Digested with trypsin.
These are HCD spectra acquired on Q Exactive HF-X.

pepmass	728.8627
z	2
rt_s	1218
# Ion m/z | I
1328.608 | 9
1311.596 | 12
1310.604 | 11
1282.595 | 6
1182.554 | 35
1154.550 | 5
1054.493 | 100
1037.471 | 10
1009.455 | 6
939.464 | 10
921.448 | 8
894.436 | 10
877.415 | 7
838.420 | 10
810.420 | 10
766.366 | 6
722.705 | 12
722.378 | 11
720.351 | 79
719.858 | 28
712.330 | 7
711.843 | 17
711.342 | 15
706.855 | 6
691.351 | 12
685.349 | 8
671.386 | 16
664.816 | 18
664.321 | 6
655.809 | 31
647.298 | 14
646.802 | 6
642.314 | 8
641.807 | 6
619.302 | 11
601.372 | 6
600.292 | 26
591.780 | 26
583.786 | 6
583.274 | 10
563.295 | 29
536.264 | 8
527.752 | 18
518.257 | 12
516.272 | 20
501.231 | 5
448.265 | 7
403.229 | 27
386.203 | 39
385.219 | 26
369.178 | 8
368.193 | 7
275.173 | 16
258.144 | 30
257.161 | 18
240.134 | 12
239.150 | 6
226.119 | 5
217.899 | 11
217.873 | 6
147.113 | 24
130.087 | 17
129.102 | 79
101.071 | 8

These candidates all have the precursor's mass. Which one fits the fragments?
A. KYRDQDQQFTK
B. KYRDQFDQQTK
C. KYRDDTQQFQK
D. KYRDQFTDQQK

D, KYRDQFTDQQK. Series b and y, matched ions: 12 for A, 14 for B, 13 for C and 22 for D.

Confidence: near certain, 99%
Ions assigned: 101.071 [imm(Q)], 129.102 [y1-H2O], 130.087 [y1-NH3], 147.113 [y1], 257.161 [y2-H2O], 258.144 [y2-NH3], 275.173 [y2], 385.219 [y3-H2O], 386.203 [y3-NH3], 403.229 [y3], 448.265 [b3], 501.231 [y4-NH3], 518.257 [y4], 527.752 [b8++], 563.295 [b4], 583.274 [y9++], 591.780 [b9++], 619.302 [y5], 646.802 [b10-H2O++], 647.298 [b10-NH3++], 655.809 [b10++], 664.816 [y10++], 691.351 [b5], 719.858 [p-H2O++], 720.351 [p-NH3++], 766.366 [y6], 810.420 [a6], 838.420 [b6], 877.415 [y7-NH3], 894.436 [y7], 921.448 [b7-H2O], 939.464 [b7], 1009.455 [y8], 1037.471 [b8-NH3], 1054.493 [b8], 1154.550 [a9], 1182.554 [b9], 1310.604 [b10], 1311.596 [y10-NH3], 1328.608 [y10]